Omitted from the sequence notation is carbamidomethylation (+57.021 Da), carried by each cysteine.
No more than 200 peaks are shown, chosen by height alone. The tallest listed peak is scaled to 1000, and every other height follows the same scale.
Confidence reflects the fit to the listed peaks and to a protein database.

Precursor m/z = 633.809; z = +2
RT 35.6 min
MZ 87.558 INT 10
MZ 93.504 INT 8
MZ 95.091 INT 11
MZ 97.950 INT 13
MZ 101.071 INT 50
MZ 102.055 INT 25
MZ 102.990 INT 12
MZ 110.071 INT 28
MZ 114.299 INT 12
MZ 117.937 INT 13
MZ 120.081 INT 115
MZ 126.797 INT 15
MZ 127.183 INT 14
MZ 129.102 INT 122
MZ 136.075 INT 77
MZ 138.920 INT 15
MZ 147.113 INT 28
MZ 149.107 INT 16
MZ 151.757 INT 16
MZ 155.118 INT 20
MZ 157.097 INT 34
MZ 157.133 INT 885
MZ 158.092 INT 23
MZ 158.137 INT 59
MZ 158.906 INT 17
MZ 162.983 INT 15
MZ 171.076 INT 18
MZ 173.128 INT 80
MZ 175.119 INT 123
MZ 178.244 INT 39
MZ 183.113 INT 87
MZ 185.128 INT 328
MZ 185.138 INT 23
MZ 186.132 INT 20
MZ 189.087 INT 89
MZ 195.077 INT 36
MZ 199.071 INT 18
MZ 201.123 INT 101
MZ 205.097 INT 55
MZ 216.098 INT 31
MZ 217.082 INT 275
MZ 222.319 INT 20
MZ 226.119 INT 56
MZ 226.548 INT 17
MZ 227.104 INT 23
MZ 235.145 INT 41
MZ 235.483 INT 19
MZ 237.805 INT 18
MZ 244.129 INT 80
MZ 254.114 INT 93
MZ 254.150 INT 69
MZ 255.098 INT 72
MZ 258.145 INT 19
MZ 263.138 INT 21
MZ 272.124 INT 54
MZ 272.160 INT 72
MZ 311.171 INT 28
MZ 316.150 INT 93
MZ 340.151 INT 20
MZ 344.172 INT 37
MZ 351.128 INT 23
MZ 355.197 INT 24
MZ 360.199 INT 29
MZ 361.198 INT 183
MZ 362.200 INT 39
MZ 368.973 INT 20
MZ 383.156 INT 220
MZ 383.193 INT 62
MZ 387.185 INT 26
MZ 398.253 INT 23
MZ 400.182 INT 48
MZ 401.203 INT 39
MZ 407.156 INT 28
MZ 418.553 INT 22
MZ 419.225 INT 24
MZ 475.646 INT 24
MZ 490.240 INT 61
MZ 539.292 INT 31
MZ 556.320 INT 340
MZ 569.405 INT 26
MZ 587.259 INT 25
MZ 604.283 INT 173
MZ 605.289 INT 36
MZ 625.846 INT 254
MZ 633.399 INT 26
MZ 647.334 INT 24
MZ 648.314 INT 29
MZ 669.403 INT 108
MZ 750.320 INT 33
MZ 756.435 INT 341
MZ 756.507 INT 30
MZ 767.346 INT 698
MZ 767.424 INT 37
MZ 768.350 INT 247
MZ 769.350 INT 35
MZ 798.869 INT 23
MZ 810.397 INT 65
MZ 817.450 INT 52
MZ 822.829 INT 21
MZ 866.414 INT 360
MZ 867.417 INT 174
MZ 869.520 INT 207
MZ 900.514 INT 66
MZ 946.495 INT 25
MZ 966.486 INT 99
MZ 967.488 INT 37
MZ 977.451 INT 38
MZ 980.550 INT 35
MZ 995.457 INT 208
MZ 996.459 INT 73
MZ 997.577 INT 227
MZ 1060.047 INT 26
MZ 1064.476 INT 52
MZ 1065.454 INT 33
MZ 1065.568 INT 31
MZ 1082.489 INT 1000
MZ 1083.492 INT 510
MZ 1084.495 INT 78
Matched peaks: 175.12 is y1 +R; 361.20 is y2 +W; 490.24 is y3 +E; 604.28 is y4 +N; 767.35 is y5 +Y; 866.41 is y6 +V; 995.46 is y7 +E; 1082.49 is y8 +S; 185.13 is b2 +AI; 272.16 is b3 +S; 401.20 is b4 +E; 158.09 is y1-NH3; 344.17 is y2-NH3; 587.26 is y4-NH3; 750.32 is y5-NH3; 977.45 is y7-H2O; 1064.48 is y8-H2O; 1065.45 is y8-NH3; 254.15 is b3-H2O; 383.19 is b4-H2O; 157.13 is a2; 189.09 is int. SE-CO; 199.07 is int. SE-H2O; 217.08 is int. SE; 235.15 is int. VY-CO; 263.14 is int. VY; 316.15 is int. SEV; 407.16 is int. YNE; 102.06 is imm E; 136.08 is imm Y; 158.14 is a2 isotope; 186.13 is b2 isotope; 362.20 is y2 isotope; 605.29 is y4 isotope; 768.35 is y5 isotope; 769.35 is y5 2nd isotope; 867.42 is y6 isotope; 996.46 is y7 isotope; 1083.49 is y8 isotope; 1084.50 is y8 2nd isotope
Call: AISEVYNEWR [99%]
Chemical formula: C57H83N15O18; Calculated mass: 1265.6041 Da
Another precursor seems to contribute: VTVGVYDINTGK/2 at m/z 633.34, with 147.11 is y1; 201.12 is b2; 419.23 is y4; 647.33 is y6; 810.40 is y7; 966.49 is y9

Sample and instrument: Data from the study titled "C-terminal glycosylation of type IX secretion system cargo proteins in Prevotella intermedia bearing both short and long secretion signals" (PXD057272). organism=Prevotella intermedia ATCC 25611 = DSM 20706. Experimental condition: strain: ATCC 25611; medium: brain-heart infusion and tryptic soy broth with hemin, vitamin K and cysteine; time: 24 h growth. Peptides were generated by digestion with trypsin. What were the spectra measured on? Orbitrap Fusion Lumos.